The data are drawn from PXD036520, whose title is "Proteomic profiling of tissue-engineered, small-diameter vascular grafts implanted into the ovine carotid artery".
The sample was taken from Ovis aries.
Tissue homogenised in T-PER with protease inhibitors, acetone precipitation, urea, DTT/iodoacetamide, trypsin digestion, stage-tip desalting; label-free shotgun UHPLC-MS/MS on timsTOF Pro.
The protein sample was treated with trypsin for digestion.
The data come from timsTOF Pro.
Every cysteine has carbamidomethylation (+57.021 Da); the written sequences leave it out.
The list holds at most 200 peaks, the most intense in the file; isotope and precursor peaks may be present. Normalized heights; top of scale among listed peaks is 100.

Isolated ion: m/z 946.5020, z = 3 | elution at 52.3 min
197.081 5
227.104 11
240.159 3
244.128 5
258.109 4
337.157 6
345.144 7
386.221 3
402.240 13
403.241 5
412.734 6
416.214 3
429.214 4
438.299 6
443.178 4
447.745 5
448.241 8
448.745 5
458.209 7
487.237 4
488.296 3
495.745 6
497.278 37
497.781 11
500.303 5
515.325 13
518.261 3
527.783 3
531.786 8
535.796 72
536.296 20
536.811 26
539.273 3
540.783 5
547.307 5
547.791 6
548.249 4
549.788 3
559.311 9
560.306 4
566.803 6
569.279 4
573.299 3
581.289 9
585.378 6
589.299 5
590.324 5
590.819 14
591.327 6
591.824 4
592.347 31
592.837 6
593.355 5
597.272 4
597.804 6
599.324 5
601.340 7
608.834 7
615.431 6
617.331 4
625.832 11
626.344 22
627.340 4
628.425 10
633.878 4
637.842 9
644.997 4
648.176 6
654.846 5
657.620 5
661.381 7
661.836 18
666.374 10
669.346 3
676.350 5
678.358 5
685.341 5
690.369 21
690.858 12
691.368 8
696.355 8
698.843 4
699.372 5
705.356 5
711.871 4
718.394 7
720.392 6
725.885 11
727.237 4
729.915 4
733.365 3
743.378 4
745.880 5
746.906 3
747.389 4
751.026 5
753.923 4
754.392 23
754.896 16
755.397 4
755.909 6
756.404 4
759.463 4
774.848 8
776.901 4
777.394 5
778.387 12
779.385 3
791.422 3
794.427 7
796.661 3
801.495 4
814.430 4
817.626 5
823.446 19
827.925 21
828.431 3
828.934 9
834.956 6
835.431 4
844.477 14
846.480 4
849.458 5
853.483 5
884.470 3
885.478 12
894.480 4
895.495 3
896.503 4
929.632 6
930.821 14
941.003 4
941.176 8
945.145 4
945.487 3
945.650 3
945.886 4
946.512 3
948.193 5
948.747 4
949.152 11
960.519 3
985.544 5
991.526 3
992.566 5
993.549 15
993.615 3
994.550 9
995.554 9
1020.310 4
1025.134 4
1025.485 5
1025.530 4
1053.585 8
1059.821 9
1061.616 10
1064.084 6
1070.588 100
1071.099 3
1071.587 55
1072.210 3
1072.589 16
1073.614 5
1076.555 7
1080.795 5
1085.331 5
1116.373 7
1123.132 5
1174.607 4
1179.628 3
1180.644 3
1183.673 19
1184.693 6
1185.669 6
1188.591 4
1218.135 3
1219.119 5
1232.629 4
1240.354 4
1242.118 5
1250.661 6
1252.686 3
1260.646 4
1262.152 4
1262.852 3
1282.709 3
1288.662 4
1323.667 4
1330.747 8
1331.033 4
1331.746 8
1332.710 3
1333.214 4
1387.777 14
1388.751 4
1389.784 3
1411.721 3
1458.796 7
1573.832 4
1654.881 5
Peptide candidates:
  GHAAPILYAVWAEAGFLPESELLNLR, 0.99
Calculated monoisotopic mass: 2836.4912 Da
Precursor mass error: -2.5 ppm
Share of listed intensity explained: 46%
Order taken from the database: G1-A4, P5-I6, L7-Y8, P18-E19, S20-E21, N24-R26
Peak labels: 227.104 int. PE | 258.109 int. EAG | 337.157 b4 | 402.240 y3 | 403.241 y3+i | 416.214 b5-H2O | 443.178 int. PESE | 447.745 b9^2 | 458.209 int. WAEA | 497.278 b10^2 | 497.781 b10^2+i | 515.325 y4 | 535.796 y9^2 | 536.296 y9^2+i | 547.307 b6 | 590.324 b11^2 | 592.347 y10^2 | 625.832 b12^2 | 628.425 y5 | 669.346 int. PESELL | 690.369 b13^2 | 725.885 b14^2 | 729.915 y13^2 | 754.392 b15^2 | 754.896 b15^2+i | 755.397 b15^2+2i | 794.427 y14^2 | 823.446 b8 | 827.925 b16^2 | 828.431 b16^2+i | 844.477 y7 | 884.470 b17^2 | 894.480 b9 | 946.512 p^3 | 993.549 b10 | 994.550 b10+i | 995.554 b10+2i | 1070.588 y9 | 1071.587 y9+i | 1072.589 y9+2i | 1179.628 b11 | 1183.673 y10 | 1250.661 b12 | 1323.667 b25-NH3^2 | 1330.747 y11 | 1331.746 y11+i | 1387.777 y12 | 1458.796 y13